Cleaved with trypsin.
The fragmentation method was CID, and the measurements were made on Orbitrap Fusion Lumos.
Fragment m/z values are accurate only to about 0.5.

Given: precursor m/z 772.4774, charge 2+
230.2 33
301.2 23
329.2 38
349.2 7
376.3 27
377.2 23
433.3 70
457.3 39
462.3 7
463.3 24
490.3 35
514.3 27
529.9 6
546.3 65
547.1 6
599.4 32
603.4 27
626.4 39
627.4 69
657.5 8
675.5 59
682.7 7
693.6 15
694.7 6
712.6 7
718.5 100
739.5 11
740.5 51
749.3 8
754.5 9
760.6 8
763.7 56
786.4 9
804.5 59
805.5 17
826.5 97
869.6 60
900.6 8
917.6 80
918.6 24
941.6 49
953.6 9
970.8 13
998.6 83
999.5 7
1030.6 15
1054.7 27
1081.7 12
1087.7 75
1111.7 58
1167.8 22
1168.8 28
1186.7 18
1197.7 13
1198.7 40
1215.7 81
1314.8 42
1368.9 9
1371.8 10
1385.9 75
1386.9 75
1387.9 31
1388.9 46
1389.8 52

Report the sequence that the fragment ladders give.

Precursor neutral mass is 1542.940 Da (m/z 772.4774, charge state 2+).

y series, read from the C-terminus, starting from water plus a proton (19.018):
y1 376.3: +357.3 = K(+229.16)
y2 433.3: +57.0 = G
y3 546.3: +113.0 = L/I
y4 675.5: +129.2 = E
y5 804.5: +129.0 = E
y6 917.6: +113.1 = L/I
y7 1030.6: +113.0 = L/I
y8 1087.7: +57.1 = G
y9 1215.7: +128.0 = Q
Last y -> MH+ (whole peptide): 328.2 = V with the terminal +229.16

b ions read from the N-terminal end; the starting point is a proton (1.007):
b1 329.2: +328.2 = V with the terminal +229.16
b2 457.3: +128.1 = Q
b3 514.3: +57.0 = G
b4 627.4: +113.1 = L/I
b5 740.5: +113.1 = L/I
b6 869.6: +129.1 = E
b7 998.6: +129.0 = E
b8 1111.7: +113.1 = L/I
b9 1168.8: +57.1 = G
From: last b ion; to: whole peptide (MH+ - H2O); difference: 357.1 = K(+229.16)

Matched peptide: [TMT6plex]-VQGLLEEIGK[TMT6plex]. Calculated mass: 1542.939 Da. Telling L from I takes more than these masses.

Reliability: 99%
Fragment annotation: y1 at 376.3, y2 at 433.3, y3 at 546.3, y4 at 675.5, y5 at 804.5, y6 at 917.6, y7 at 1030.6, y8 at 1087.7, y9 at 1215.7, b1 at 329.2, b2 at 457.3, b3 at 514.3, b4 at 627.4, b5 at 740.5, b6 at 869.6, b7 at 998.6, b8 at 1111.7, b9 at 1168.8, y4-H2O at 657.5, y5-H2O at 786.4, y6-NH3 at 900.6, y9-H2O at 1197.7, a1 at 301.2, a5 at 712.6, a4 or y9-H2O++ at 599.4, precursor-H2O++ at 763.7, y5 M+1 at 805.5, y6 M+1 at 918.6, b7 M+1 at 999.5